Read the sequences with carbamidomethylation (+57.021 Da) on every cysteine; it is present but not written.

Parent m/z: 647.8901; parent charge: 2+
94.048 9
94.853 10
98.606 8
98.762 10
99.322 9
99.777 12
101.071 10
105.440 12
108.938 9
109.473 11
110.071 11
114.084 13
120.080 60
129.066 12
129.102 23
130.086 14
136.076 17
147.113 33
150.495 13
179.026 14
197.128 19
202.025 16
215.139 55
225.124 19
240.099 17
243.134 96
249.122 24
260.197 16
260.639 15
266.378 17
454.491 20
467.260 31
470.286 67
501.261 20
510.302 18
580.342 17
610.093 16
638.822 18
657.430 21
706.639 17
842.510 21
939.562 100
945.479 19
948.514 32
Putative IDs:
* ELLPGQALIVNK (0.99)
Chemical formula: C59H103N15O17
Calculated mass: 1293.7656 Da
Intensity explained: 50%
Bonds covered: 5 of 11
Measured neutral mass: 1293.766 Da
Stretches of unproven order: E1-L2, G5-Q6, A7-N11
Explained peaks: [(101.071, "imm. Q"), (129.102, "y1-H2O"), (130.086, "y1-NH3"), (147.113, "y1"), (215.139, "a2"), (225.124, "b2-H2O"), (243.134, "b2"), (467.260, "int(PGQAL)"), (470.286, "y9^2+"), (580.342, "int(PGQALI)"), (657.430, "y6"), (842.510, "y8"), (939.562, "y9")]

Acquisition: Species of origin: Prevotella intermedia ATCC 25611 = DSM 20706. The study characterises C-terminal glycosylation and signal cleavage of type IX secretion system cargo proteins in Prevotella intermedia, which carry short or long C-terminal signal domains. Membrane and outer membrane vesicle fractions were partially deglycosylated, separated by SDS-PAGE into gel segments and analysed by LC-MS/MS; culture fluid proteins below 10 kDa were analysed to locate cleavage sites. Conditions of this sample: strain: ATCC 25611; medium: brain-heart infusion and tryptic soy broth with hemin, vitamin K and cysteine; time: 24 h growth. Digestion was done with trypsin. The spectra were recorded on Orbitrap Fusion Lumos.